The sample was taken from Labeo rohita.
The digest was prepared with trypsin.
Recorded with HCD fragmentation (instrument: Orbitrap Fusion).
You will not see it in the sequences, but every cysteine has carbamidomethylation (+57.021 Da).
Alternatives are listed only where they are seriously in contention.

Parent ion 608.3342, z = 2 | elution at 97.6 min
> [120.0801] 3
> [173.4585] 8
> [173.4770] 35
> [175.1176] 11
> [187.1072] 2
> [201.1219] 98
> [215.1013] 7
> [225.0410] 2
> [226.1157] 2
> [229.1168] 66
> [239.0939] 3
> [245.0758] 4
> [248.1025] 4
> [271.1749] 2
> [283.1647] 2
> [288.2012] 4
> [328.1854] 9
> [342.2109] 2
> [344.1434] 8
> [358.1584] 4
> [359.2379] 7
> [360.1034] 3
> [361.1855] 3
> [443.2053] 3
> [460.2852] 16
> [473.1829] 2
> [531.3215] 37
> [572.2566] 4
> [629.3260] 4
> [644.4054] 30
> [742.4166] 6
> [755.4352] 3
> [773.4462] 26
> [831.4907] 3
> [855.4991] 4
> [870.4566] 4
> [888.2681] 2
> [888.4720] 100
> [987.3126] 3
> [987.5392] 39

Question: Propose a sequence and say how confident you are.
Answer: DLVDELATALR
Match probability: 99%

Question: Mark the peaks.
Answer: 888.47 y8; 201.12 a2; 229.12 b2; 987.54 y9; 531.32 y5; 644.41 y6; 773.45 y7; 460.29 y4; 175.12 y1; 328.19 b3; 344.14 int VDE; 215.10 int VD; 359.24 y3; 358.16 int DEL; 245.08 int DE; 870.46 y8-H2O; 288.20 y2; 572.26 b5; 755.44 y7-H2O; 342.21 y3-NH3; 187.11 int VD-CO; 271.17 y2-NH3

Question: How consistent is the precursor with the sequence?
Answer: The error is +2.6 ppm relative to the theoretical m/z of 608.3326.

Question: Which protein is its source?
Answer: Alpha-L-fucosidase (ROHU_015258, A0A498NQ43), residues 147 to 157.

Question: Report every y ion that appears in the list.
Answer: y1, y2, y3, y4, y5, y6, y7, y8 and y9.

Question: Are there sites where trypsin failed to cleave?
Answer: The peptide contains none.